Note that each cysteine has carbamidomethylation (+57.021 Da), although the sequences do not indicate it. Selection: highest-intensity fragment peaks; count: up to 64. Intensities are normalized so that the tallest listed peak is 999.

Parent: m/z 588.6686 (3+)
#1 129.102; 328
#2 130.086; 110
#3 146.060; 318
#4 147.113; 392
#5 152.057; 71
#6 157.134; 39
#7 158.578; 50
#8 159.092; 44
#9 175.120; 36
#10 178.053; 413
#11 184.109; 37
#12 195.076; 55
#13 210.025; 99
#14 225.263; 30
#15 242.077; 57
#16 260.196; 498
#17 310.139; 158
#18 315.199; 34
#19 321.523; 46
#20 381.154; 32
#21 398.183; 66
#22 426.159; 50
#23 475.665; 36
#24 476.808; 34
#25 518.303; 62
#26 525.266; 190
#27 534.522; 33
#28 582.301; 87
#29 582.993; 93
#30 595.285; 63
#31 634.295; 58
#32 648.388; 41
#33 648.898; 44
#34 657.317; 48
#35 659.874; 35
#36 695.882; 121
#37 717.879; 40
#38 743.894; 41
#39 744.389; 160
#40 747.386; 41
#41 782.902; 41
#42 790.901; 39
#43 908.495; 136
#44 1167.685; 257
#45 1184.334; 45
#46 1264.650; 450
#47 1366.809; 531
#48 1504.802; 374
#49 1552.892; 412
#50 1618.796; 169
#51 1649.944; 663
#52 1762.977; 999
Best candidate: NPWAKPLRQVQADLK
P(correct): 99%
Share of listed intensity explained: 51%; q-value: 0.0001; From protein: Cell division protein DamX (damX, Q8X826); Location: 414-428; Precursor neutral mass: 1762.984 Da; Residues the ladder does not order: P6-Q11, A12-D13
Interpreted peaks: 129.102: y1-H2O+, 130.086: y1-NH3+, 147.113: y1+, 159.092: imm W, 184.109: a2+, 195.076: b2-NH3+, 260.196: y2+, 381.154: b3-NH3+, 398.183: b3+, 518.303: y13+++, 582.993: prec-NH3+++, 648.388: y11++, 659.874: b11++, 743.894: b13-H2O++, 744.389: b13-NH3++, 1167.685: y10+, 1366.809: y12+, 1504.802: b13+, 1552.892: y13+, 1649.944: y14+

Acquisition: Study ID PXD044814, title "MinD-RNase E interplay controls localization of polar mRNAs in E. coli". The biological material was derived from Escherichia coli. Experimental condition: strain: chi1488 (minicell-producing); material: minicells (cell poles); extract: anti-GFP pull-down of MS2-GFP-bound RNA, on-bead tryptic digest. Peptides were generated by digestion with trypsin. Acquired on Q Exactive Plus. Note that fragments of known charge are reported as if singly charged.